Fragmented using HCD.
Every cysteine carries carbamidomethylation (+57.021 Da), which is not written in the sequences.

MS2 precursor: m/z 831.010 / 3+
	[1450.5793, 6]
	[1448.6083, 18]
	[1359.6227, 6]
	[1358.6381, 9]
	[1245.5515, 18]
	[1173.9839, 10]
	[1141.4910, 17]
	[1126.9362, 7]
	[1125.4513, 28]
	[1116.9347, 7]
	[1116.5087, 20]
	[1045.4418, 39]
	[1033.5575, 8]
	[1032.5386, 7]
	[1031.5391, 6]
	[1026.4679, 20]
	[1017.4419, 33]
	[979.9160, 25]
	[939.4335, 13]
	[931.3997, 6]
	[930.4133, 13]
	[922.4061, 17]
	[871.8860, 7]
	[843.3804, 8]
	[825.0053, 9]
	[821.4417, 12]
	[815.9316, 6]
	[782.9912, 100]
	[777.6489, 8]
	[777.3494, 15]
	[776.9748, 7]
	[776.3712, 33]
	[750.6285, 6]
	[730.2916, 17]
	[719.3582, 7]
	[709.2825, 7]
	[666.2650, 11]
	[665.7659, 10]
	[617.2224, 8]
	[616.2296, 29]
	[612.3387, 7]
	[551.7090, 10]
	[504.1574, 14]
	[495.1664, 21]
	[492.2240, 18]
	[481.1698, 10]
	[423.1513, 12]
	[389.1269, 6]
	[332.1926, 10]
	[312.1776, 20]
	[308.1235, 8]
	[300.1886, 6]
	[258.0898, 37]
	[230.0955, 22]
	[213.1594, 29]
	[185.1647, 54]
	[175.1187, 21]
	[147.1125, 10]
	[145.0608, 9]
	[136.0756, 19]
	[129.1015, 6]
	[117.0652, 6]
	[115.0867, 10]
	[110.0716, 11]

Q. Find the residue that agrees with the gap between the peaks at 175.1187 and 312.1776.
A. A gap of 137.0589 fits histidine (H), residue mass 137.0589.

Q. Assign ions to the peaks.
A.
175.12: y1 +R
312.18: y2 +H
730.29: y5 +CEE
843.38: y6 +L
930.41: y7 +S
1017.44: y8 +S
1116.51: y9 +V
1245.55: y10 +E
1358.64: y11 +L
871.89: y14 2+ +CSH
922.41: y15 2+ +T
979.92: y16 2+ +D
1045.44: y17 2+ +M
1125.45: y18 2+ +C
1173.98: y19 2+ +P
782.99: y19 3+
145.06: b2 +GS
1116.93: y18-NH3 2+
117.07: a2
825.01: parent-H2O 3+
504.16: internal PCMD
110.07: imm. H

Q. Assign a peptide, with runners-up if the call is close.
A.
  GSPCMDTCSHLEVSSLCEEHR (99%)